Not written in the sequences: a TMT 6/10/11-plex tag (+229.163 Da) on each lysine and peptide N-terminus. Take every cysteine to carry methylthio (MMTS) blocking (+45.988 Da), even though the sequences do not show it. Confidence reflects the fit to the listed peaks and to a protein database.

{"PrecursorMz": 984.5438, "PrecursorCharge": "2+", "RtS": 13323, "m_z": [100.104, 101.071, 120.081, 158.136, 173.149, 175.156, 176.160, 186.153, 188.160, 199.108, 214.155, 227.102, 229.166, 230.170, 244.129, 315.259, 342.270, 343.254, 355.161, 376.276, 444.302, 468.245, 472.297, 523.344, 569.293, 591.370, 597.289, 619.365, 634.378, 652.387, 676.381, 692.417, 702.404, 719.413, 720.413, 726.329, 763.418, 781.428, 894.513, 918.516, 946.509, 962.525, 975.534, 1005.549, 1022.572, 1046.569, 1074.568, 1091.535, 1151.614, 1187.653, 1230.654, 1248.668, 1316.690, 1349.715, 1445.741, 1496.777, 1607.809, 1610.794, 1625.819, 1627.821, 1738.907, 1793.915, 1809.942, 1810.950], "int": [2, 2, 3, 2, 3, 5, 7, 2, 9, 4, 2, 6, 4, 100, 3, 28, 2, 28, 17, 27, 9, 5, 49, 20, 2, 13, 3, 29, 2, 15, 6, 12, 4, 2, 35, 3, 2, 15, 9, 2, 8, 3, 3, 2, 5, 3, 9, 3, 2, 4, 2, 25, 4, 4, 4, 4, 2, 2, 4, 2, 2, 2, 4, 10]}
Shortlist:
- IEFTPEQIEEFK - 0.99
Mods: only the fixed ones
Formula: C86[13C]8H144N16[15N]2O27
Precursor mass error: +3.7 ppm
Backbone bonds with an ion: 11 of 11
Source protein: Myosin light chain 3 (MYL3, A0A5F9C659)
Protein positions: 113-124
Fragment annotation: 101.071 imm. Q, 120.081 imm. F, 199.108 int(TP), 227.102 int(PE), 230.170 cleaved tag, 315.259 a1, 343.254 b1, 355.161 int(PEQ), 376.276 y1, 444.302 a2, 468.245 int(PEQI), 472.297 b2, 523.344 y2, 591.370 a3, 597.289 int(PEQIE), 619.365 b3, 634.378 y3-18, 652.387 y3, 692.417 a4, 702.404 b4-18, 720.413 b4, 726.329 int(PEQIEE), 763.418 y4-18, 781.428 y4, 894.513 y5, 918.516 a6, 946.509 b6, 975.534 p-18^2, 1005.549 y6-17, 1022.572 y6, 1046.569 a7, 1074.568 b7, 1151.614 y7, 1187.653 b8, 1230.654 y8-18, 1248.668 y8, 1316.690 b9, 1349.715 y9, 1445.741 b10, 1496.777 y10, 1607.809 y11-18, 1625.819 y11

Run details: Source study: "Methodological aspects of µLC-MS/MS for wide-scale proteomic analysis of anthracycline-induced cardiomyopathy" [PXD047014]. The sample was obtained from Oryctolagus cuniculus. The digest was prepared with trypsin. Precursors were fragmented using HCD; instrument: Q Exactive.